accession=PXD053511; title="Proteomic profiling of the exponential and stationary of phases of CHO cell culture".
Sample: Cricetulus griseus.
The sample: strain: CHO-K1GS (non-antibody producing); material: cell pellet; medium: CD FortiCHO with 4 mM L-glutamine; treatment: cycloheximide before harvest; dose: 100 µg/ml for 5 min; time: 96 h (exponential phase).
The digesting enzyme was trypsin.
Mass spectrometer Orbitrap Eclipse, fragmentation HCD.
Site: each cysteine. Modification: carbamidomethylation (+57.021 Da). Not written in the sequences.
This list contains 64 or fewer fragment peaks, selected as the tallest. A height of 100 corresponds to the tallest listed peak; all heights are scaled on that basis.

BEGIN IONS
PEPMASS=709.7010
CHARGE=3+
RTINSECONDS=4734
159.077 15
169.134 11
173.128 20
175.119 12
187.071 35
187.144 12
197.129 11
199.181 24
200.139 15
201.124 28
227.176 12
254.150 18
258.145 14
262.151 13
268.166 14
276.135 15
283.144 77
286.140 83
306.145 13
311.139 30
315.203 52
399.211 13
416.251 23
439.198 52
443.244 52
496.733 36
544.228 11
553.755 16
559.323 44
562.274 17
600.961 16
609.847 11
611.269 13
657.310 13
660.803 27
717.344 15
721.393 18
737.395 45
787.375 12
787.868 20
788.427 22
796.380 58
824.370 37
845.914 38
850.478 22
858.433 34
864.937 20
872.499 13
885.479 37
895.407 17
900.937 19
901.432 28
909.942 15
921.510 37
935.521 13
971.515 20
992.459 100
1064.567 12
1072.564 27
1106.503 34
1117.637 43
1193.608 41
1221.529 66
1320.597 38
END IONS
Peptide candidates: {"DAVLPSETELTLDNNVTPAK": 0.90}
Monoisotopic mass: 2126.0743 Da | Matched intensity: 21% | Precursor neutral mass: 2126.081 Da | Residues whose order the peaks leave open: D1-A2, P5-L10, D13-V16, P18-K20
Peak annotations: 286.140 -> b3, 315.203 -> y3, 187.071 -> b2, 858.433 -> y8, 201.124 -> y2-NH3, 1072.564 -> y10, 416.251 -> y4, 971.515 -> y9, 864.937 -> y16 2+, 200.139 -> y2-H2O, 159.077 -> a2, 258.145 -> a3
Likely interfering peptide: YFQVGTIVDNPADFYHSR, charge 3, m/z 710.34; its peaks: 175.119 -> y1, 262.151 -> y2, 311.139 -> b2, 399.211 -> y3, 439.198 -> b3, 562.274 -> y4, 824.370 -> y6, 895.407 -> y7, 992.459 -> y8, 1106.503 -> y9, 1221.529 -> y10, 1320.597 -> y11